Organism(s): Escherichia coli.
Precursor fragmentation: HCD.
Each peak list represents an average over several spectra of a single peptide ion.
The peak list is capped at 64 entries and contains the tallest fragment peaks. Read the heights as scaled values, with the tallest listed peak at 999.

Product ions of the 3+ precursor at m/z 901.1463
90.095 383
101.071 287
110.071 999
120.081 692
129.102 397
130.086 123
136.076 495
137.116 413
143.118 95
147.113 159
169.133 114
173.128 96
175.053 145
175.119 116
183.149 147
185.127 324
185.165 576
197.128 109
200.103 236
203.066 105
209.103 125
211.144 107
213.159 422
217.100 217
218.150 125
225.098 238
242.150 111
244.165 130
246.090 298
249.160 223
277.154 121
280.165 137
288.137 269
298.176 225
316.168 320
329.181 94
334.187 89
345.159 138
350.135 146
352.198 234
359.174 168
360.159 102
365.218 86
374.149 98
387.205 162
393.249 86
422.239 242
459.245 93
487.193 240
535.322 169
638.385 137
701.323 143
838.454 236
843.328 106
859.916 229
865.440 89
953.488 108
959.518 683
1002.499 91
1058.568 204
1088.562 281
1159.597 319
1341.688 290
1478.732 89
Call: VLCAAQPLSIQVHPNKHNSEIGFAK 99%
Elemental formula: C120H193N35O34S
Calculated monoisotopic mass: 2700.4170 Da
Bonds covered: 12 of 24
Source protein: Mannose-6-phosphate isomerase (manA, P00946)
Location: 87-111
Organism: Escherichia coli
Interpreted peaks: 101.071 = Imm-Q, 110.071 = Imm-H, 120.081 = Imm-F, 129.102 = y1-H2O, 130.086 = y1-NH3, 147.113 = y1, 185.165 = a2, 213.159 = b2, 218.150 = y2, 246.090 = int CAA, 280.165 = int PLS-H2O, 288.137 = int LCA, 298.176 = int PLS, 316.168 = b3, 329.181 = int SIQ, 334.187 = int VHP, 359.174 = int LCAA, 365.218 = y3, 374.149 = int CAAQ, 387.205 = b4, 422.239 = y4, 535.322 = y5, 638.385 = int PLSIQV, 865.440 = y8, 1002.499 = y9, 1058.568 = y19^2, 1341.688 = y12